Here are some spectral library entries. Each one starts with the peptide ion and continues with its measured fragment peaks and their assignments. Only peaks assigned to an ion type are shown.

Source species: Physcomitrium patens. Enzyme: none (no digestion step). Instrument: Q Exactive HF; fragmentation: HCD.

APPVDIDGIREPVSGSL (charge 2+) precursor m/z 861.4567
141.102 413 a2
169.097 383 b2
169.134 46 int PV-CO
197.128 42 int PV
201.124 29 y2-H2O
219.134 40 y2
232.093 26 int SGS
266.150 121 b3
294.182 65 int PPV
312.156 60 int PVD
337.224 69 a4
345.177 33 y4-H2O
363.188 30 y4
365.219 76 b4
409.209 83 int PPVD
480.246 89 b5
522.294 28 int PPVDI
540.268 29 int PVDID
559.309 101 y6
565.335 34 a6
575.316 26 b6-H2O
593.330 87 b6
637.320 52 int PPVDID
680.368 57 b13++
708.357 62 b7
777.413 134 y15++
795.913 31 b16++
816.935 45 y16-H2O++
825.939 886 y16++
844.453 125 y8
852.449 35 precursor-H2O++
852.951 43 precursor-NH3++
878.462 34 b9
1014.558 310 y10
1016.550 54 b10-H2O
1034.563 39 b10
1111.577 23 y11-H2O
1129.584 317 y11
1163.605 96 b11
1242.668 224 y12
1357.694 313 y13
1456.763 112 y14
1535.805 36 y15-H2O
1553.816 999 y15
Match probability: 99%

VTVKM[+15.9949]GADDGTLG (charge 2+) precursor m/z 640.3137
173.129 211 a2
183.113 89 b2-H2O
187.144 63 int TL-CO
189.123 834 y2
201.123 331 b2
215.139 102 int TL
274.104 44 int DGT
282.182 163 b3-H2O
428.287 52 b4
467.222 124 b9++
486.727 84 b10-H2O++
495.732 164 b10++
537.251 764 b11-H2O++
546.257 309 b11++
575.323 68 b5
593.793 78 b12-H2O++
631.309 85 precursor-H2O++
703.382 121 b7
818.408 180 b8
916.435 43 y10-CH4SO
926.459 51 b10-CH4SO
933.435 188 b9
980.435 127 y10
990.456 239 b10
1027.506 177 b11-CH4SO
1063.509 50 a11
1073.493 999 b11-H2O
1079.504 114 y11
1091.503 846 b11
1180.552 47 y12
Match probability: 99%

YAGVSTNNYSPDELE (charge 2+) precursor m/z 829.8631
148.060 374 y1
185.092 65 int SP
207.113 77 a2
213.087 397 int PD
235.108 123 b2
243.134 75 y2-H2O
245.077 76 int DE
261.145 591 y2
292.129 221 b3
300.119 94 int SPD
342.130 999 int PDE
358.161 85 int DEL
363.203 217 a4
391.198 120 b4
429.162 325 int SPDE
455.214 377 int PDEL
584.257 122 y5-H2O
602.268 736 y5
689.299 392 y6
693.321 61 b7
790.337 95 b8-NH3
807.363 159 b8
952.416 69 b9-H2O
953.403 160 b9-NH3
970.427 254 b9
1029.464 62 a10
1039.448 265 b10-H2O
1040.438 322 b10-NH3
1057.458 383 b10
1269.537 145 b12
1380.568 80 b13-H2O
1381.558 156 b13-NH3
1398.579 355 b13
Match probability: 99%

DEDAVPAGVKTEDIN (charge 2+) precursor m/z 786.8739
133.061 52 y1
187.071 26 int DA
217.082 37 a2
245.077 125 b2
286.140 41 int DAV
325.187 39 int VPAG
342.094 17 b3-H2O
360.104 365 b3
403.146 48 a4
413.130 30 b4-H2O
431.141 581 b4
453.283 37 int PAGVK
502.215 82 a5
512.199 21 b5-H2O
522.272 53 y10++
530.210 108 b5
554.329 19 int PAGVKT
719.358 58 y6
818.425 17 y7
875.448 70 y8
946.485 28 y9
1025.527 47 y10-H2O
1026.513 133 y10-NH3
1043.537 999 y10
1142.604 32 y11
1327.599 44 b13
Match probability: 99%